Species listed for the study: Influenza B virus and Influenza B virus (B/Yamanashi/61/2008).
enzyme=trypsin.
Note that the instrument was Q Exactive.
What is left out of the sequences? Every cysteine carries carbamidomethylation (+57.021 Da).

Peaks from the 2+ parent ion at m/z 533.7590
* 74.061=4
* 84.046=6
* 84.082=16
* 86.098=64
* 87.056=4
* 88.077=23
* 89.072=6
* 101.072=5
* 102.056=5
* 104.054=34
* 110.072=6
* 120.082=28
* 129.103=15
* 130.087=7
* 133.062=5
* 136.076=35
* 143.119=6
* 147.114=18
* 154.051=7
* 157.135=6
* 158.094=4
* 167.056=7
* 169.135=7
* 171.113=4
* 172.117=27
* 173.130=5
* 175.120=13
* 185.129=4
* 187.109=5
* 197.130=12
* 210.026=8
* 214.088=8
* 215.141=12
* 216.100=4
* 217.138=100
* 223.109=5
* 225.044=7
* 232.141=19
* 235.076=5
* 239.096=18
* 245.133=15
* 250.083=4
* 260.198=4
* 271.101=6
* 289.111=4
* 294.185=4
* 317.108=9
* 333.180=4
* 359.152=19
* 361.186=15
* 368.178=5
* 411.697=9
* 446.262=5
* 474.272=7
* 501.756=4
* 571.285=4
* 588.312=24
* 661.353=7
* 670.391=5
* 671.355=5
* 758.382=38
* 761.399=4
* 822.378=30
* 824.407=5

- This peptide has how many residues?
  Its length is 9 residues.

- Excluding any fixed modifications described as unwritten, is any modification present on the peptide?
  Modified: yes (oxidation on M4).

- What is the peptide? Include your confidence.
  - MLSM(ox)NIEGR (99%)

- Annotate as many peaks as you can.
  a(2) at 217.138; imm. L/I at 86.098; y(7)-64 at 758.382; imm. M at 104.054; y(7) at 822.378; y(5) at 588.312; y(2) at 232.141; b(2) at 245.133; y(3) at 361.186; y(1) at 175.120; y(7)^2+ at 411.697; y(4) at 474.272; imm. E-18 at 84.046; imm. E at 102.056; SM(ox) internal at 235.076; y(6)^2+ at 368.178; y(1)-17 at 158.094; y(5)-17 at 571.285; precursor-64^2+ at 501.756; imm. N at 87.056